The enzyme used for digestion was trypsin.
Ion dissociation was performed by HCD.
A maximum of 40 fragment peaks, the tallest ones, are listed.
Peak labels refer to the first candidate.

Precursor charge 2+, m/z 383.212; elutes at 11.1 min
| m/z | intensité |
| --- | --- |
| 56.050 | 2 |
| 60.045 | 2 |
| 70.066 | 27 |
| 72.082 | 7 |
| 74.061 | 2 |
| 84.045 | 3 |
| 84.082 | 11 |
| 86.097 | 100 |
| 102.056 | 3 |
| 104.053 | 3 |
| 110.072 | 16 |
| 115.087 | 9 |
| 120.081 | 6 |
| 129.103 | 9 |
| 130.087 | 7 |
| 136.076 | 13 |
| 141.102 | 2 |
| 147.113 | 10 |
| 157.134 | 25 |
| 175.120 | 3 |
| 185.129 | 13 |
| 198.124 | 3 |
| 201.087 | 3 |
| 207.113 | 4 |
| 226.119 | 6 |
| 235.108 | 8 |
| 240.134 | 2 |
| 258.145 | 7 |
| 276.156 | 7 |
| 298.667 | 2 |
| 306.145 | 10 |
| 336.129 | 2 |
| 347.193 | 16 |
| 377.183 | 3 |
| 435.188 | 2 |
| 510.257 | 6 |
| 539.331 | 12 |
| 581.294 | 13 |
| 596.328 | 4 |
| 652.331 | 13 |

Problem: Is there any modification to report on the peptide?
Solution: No modification to report.

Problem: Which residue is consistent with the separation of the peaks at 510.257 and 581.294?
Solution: The residue matching the gap of 71.037 is alanine (A), residue mass 71.037.

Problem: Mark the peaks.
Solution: 86.097 imm L/I, 157.134 a2, 347.193 y3, 185.129 b2, 136.076 imm Y, 652.331 y6, 581.294 y5, 84.082 imm K-17, 147.113 y1, 306.145 internal AAY, 129.103 y1-18, 235.108 internal AY, 276.156 y2, 258.145 y2-18, 130.087 y1-17, 510.257 y4, 207.113 internal AY-28, 201.087 internal AE, 84.045 imm E-18, 377.183 internal AAYA, 102.056 imm E, 435.188 internal AYAE

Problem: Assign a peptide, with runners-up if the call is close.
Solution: LAAYAEK
Reliability: very high, 99%
Other candidates: none

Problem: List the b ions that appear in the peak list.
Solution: b2.